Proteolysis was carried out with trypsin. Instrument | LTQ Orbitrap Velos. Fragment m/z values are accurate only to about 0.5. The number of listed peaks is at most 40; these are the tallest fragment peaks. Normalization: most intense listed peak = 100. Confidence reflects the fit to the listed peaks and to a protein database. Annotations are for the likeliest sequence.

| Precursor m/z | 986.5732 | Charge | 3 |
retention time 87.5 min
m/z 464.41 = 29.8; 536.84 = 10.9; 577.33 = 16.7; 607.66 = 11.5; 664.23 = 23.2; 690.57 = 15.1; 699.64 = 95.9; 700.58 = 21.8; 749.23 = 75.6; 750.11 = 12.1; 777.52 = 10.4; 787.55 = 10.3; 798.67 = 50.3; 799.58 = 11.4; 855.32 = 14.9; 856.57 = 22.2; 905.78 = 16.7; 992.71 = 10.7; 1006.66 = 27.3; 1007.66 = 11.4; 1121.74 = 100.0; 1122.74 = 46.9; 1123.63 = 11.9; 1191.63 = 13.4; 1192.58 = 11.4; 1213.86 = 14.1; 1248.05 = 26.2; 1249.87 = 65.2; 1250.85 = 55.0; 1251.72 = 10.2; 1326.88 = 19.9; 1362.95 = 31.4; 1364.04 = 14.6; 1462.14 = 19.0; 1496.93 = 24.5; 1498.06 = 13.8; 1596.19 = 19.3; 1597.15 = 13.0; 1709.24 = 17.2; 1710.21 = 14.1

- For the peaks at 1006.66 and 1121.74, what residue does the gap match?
  Here the gap is 115.08, a match for aspartate (D) with its residue mass of 115.03.

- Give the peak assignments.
  y4 464.41, b10^2 607.66, b11^2 664.23, y6 690.57, b12^2 699.64, b13^2 749.23, y7 777.52, b14^2 798.67, b15^2 855.32, b7 856.57, y8 905.78, y9 1006.66, y9 M+1 1007.66, y10 1121.74, y10 M+1 1122.74, b21^2 1191.63, b10 1213.86, b22^2 1248.05, y11 1249.87, y11 M+1 1250.85, b11 1326.88, y12 1362.95, y12 M+1 1364.04, y13 1462.14, b13 1496.93, b13 M+1 1498.06, b14 1596.19, b14 M+1 1597.15, b15 1709.24, b15 M+1 1710.21

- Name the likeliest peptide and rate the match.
  TTVHFNRPFLIAVVLKDTQSIIFLGK
Match probability: 0.99

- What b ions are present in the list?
  b7, b10, b11, b12, b13, b14, b15, b21 and b22.

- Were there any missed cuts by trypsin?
  Yes: after K16 (1 in all).